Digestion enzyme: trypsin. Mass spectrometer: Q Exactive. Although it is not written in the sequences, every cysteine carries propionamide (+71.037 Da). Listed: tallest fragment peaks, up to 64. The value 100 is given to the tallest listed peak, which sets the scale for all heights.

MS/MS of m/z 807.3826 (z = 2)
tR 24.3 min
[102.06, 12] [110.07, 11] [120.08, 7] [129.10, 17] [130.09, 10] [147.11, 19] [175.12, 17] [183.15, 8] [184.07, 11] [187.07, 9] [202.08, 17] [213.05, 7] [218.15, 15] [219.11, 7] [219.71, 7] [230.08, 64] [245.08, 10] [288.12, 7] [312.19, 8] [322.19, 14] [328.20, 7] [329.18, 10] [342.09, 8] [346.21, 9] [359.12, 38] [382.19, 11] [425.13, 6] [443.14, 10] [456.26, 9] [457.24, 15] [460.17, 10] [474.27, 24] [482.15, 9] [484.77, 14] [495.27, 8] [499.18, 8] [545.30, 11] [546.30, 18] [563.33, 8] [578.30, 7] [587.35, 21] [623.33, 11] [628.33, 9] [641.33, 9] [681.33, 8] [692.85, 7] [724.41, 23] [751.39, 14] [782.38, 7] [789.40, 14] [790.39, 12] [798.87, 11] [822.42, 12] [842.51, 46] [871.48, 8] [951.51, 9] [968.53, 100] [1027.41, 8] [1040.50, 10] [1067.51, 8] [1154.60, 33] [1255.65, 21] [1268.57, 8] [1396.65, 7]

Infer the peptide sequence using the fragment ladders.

The neutral mass calculated from the precursor m/z 807.3826 and charge 2+ is 1612.751 Da.

y series, reading in from the C-terminus, initial value water plus a proton (19.018):
y1 147.11: +128.09 = K
y2 218.15: +71.04 = A
y3 346.21: +128.06 = Q
y4 474.27: +128.06 = Q
y5 587.35: +113.08 = L/I
y6 724.41: +137.06 = H
y7 871.48: +147.07 = F
y8 968.53: +97.05 = P
y? 1154.60: +186.07 = a gap that fits W, or A + D, or E + G (order open)
y? 1255.65: +101.05 = T
MH+ exceeds the last y ion by 358.11, corresponding to a stretch that the mass alone does not identify

b series | from N-terminus | start H+ (1.007):
b2 230.08: +229.07 = a gap that fits D + N (order open)
b3 359.12: +129.04 = E
b4 460.17: +101.05 = T
b? 1027.41: +567.24 = a stretch that the mass alone does not identify

Result: [gap 229.07]ET[gap 186.07]PFHLQQAK, incomplete where a mass is shown. L is written for L/I.

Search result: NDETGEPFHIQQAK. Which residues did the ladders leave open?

229.07 Da is ND, whose residues add up to 229.070.
186.07 Da is GE, whose residues add up to 186.064.
Total: 1612.748 Da calculated, 1612.751 Da from the precursor.

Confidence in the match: almost certain, 99%
Annotated peaks: 968.53 = y8 | 230.08 = b2 | 359.12 = b3 | 1154.60 = y10 | 474.27 = y4 | 724.41 = y6 | 587.35 = y5 | 1255.65 = y11 | 147.11 = y1 | 202.08 = a2 | 129.10 = y1-H2O | 457.24 = y4-NH3 | 218.15 = y2 | 751.39 = internal PFHIQQ | 484.77 = y8 2+ | 102.06 = imm. E | 382.19 = internal PFH | 110.07 = imm. H | 798.87 = precursor-NH3 2+ | 623.33 = internal PFHIQ | 460.17 = b4 | 245.08 = internal DE | 443.14 = b4-NH3 | 329.18 = y3-NH3 | 130.09 = y1-NH3 | 346.21 = y3 | 456.26 = y4-H2O | 187.07 = internal GE | 951.51 = y8-NH3 | 628.33 = y11 2+ | 342.09 = b3-NH3 | 1027.41 = b9 | 495.27 = internal PFHI | 499.18 = b5-H2O | 871.48 = y7 | 692.85 = y12 2+ | 213.05 = b2-NH3 | 328.20 = y3-H2O | 120.08 = imm. F | 288.12 = internal ETG